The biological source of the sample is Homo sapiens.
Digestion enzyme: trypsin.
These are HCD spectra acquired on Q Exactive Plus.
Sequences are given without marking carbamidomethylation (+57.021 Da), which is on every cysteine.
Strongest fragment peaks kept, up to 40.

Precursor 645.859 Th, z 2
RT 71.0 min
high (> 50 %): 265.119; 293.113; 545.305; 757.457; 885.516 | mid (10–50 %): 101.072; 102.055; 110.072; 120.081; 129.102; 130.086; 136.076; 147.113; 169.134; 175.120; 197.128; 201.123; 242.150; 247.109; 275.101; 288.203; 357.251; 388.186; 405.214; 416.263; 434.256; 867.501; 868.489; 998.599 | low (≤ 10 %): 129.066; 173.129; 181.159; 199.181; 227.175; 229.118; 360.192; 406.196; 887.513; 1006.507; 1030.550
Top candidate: EYIQLVEQLR, probability 99%
Modified residues: none; Elemental formula: C58H95N15O18; Matched intensity: 76%; Backbone bonds with an ion: 7 of 9; Protein's organism: Homo sapiens; Measured neutral mass: 1289.703 Da
Peaks accounted for:
175.120: y1
288.203: y2
416.263: y3
545.305: y4
757.457: y6
885.516: y7
998.599: y8
293.113: b2
406.196: b3
867.501: y7-H2O
868.489: y7-NH3
434.256: y7-H2O++
275.101: b2-H2O
388.186: b3-H2O
102.055: a1
265.119: a2
201.123: int VE-CO
229.118: int VE
242.150: int IQ
405.214: int YIQ
101.072: immonium Q
136.076: immonium Y